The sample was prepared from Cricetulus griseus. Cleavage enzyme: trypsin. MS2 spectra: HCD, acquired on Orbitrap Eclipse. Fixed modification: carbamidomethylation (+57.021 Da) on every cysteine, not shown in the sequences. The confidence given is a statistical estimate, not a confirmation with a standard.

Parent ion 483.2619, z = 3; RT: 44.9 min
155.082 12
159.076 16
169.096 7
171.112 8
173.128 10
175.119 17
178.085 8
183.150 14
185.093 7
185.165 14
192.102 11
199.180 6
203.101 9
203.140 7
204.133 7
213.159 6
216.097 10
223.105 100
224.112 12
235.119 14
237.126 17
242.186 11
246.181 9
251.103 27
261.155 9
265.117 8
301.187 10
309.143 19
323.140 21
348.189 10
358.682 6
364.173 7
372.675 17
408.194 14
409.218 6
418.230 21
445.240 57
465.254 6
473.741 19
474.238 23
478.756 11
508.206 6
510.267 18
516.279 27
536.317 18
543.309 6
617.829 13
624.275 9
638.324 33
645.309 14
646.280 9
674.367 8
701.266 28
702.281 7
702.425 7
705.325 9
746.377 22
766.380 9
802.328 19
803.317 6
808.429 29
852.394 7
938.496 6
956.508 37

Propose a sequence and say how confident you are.
SYLKPITEAPSNK
Probability: 0.99

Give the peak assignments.
y2 = 261.16, y3 = 348.19, y4 = 445.24, y5 = 516.28, y7 = 746.38, y9 = 956.51, y9(2+) = 478.76, b2 = 251.10, b6 = 702.43, y9-18 = 938.50, a2 = 223.11

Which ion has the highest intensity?
m/z 223.105 is assigned as a2, that is, the first 2 residues (SY), charge 1+, minus CO.

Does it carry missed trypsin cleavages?
There are none.

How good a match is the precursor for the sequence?
theoretical_mz=483.2646; error=-5.5 ppm.